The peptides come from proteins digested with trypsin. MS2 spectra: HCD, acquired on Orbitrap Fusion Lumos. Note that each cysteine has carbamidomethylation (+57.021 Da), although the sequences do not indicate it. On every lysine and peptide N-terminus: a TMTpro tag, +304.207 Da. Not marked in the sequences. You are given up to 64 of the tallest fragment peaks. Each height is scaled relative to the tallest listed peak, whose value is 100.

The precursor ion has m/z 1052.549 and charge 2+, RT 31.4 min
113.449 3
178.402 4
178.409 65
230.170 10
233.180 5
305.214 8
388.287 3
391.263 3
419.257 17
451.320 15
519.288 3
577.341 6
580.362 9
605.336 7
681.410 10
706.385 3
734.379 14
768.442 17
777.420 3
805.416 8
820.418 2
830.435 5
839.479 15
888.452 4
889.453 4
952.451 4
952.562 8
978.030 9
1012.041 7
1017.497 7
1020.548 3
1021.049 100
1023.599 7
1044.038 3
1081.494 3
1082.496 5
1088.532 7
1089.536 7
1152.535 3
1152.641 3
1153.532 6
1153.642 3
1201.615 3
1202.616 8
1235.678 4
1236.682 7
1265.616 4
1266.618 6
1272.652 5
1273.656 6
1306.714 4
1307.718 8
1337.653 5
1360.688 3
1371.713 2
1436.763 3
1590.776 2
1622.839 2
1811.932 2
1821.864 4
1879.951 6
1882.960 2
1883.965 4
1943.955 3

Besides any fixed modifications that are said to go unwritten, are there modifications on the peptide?
Yes: oxidation on M5.

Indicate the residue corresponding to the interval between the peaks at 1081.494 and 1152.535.
Measured gap 71.041 versus residue mass 71.037: a match to alanine (A).

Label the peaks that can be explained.
cleaved tag at 305.214, a1 at 391.263, b1 at 419.257, y1 at 451.320, a2 at 577.341, y2 at 580.362, b2 at 605.336, y3 at 681.410, a3 at 706.385, b3 at 734.379, y4 at 768.442, a4 at 777.420, b4 at 805.416, y5 at 839.479, b5-64 at 888.452, b5-64 isotope at 889.453, b5 at 952.451, y6 at 952.562, b6-64 at 1017.497, precursor-64^2 at 1020.548, y7 at 1023.599, precursor-17^2 at 1044.038, b6 at 1081.494, b7-64 at 1088.532, b7-64 isotope at 1089.536, b7 at 1152.535, y8 at 1152.641, y8 isotope at 1153.642, b8-64 at 1201.615, y9-64 at 1235.678, b8 at 1265.616, b9-64 at 1272.652, b9-64 isotope at 1273.656, y10-64 at 1306.714

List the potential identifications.
NWEAM(ox)EALASTEK
Reliability: high
Also possible: none close

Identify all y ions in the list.
y1, y2, y3, y4, y5, y6, y7 and y8.